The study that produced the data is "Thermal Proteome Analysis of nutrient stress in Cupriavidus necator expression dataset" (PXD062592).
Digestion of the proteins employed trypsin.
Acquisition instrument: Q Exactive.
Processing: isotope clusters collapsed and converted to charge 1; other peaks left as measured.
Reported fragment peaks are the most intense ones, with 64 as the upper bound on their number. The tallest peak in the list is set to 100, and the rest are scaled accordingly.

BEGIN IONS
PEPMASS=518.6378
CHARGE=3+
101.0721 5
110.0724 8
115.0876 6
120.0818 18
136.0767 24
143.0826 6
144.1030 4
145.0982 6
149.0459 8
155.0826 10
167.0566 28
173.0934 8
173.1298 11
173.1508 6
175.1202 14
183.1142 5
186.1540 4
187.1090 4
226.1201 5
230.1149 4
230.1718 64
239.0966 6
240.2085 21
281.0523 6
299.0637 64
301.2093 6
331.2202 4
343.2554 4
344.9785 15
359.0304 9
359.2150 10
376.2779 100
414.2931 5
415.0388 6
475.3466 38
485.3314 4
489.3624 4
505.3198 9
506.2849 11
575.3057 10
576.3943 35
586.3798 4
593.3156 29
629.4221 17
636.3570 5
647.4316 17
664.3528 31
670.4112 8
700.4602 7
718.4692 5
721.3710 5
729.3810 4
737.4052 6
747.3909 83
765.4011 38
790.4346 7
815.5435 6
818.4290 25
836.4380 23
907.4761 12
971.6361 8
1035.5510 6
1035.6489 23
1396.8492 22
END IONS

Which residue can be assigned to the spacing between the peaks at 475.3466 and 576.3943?
With a residue mass of 101.0477, threonine (T) matches the gap of 101.0477.

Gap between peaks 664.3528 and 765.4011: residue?
Observed difference: 101.0483. Matching residue: threonine (T). Residue mass: 101.0477.

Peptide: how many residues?
The peptide is 11 residues long.

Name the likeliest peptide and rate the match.
[+229.1629]-EFSATAAATVK[+229.1629] (99%)

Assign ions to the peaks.
y1 (376.2779), y2 (475.3466), y3 (576.3943), y4 (647.4316), y5 (718.4692), b1 (359.2150), b2 (506.2849), b3 (593.3156), b4 (664.3528), b5 (765.4011), b6 (836.4380), b7 (907.4761), y4-H2O (629.4221), y5-H2O (700.4602), b3-H2O (575.3057), b5-H2O (747.3909), b6-H2O (818.4290), a1 (331.2202), a4 (636.3570), a5 (737.4052), AA-CO internal (115.0876), AA internal (143.0826), AT-CO internal (145.0982), AT-H2O internal (155.0826), AT internal (173.0934), immonium F (120.0818), intact tag (230.1718)

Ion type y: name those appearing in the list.
y1, y2, y3, y4 and y5.